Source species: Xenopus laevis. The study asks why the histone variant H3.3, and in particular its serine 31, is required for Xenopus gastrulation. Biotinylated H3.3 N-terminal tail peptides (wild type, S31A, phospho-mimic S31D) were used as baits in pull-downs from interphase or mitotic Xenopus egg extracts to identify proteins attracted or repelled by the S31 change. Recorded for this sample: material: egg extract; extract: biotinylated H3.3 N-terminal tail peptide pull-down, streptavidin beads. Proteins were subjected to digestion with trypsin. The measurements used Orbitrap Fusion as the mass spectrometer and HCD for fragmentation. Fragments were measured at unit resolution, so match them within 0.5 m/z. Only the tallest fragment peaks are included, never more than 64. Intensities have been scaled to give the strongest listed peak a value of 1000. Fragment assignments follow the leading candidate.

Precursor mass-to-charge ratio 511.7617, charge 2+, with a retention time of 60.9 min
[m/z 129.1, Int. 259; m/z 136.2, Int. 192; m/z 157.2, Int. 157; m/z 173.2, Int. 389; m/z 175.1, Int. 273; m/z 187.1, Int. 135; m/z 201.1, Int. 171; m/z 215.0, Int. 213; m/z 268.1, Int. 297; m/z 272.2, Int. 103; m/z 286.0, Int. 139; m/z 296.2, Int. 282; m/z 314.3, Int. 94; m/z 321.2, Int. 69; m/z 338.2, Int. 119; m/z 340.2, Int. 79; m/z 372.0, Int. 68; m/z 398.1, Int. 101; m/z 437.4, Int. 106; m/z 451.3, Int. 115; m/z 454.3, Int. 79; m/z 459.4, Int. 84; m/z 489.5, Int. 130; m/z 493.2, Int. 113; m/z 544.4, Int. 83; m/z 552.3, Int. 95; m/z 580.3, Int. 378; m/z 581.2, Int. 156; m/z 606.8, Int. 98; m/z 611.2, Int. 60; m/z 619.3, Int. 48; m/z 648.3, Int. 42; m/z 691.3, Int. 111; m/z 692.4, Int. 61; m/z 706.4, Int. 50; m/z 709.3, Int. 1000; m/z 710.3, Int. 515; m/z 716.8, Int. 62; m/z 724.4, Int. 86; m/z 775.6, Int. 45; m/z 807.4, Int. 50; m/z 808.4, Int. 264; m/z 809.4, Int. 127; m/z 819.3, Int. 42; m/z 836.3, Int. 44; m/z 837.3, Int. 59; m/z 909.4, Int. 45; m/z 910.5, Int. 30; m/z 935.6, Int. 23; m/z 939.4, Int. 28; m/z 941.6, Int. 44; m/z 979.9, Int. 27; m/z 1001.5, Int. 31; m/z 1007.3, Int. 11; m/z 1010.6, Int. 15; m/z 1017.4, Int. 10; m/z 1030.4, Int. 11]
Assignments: y1+ at 175.1, y2+ at 338.2, y3+ at 451.3, y4+ at 580.3, y5+ at 709.3, y6+ at 808.4, y7+ at 909.4, b2+ at 215.0, b3+ at 314.3, y2-NH3+ at 321.2, y5-H2O+ at 691.3, b3-H2O+ at 296.2, a2+ at 187.1, imm Y at 136.2, y4+ iso1 at 581.2, y5-H2O+ iso1 at 692.4, y5+ iso1 at 710.3, y6+ iso1 at 809.4, y7+ iso1 at 910.5
Peptide matches:
1. [+42.0106]-ATVEELYR [near certain, 99%]
Chemical formula: C45H71N11O16
Explained intensity: 56%
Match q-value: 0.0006
Neutral mass: 1021.509 Da
Residues the ladder does not order: none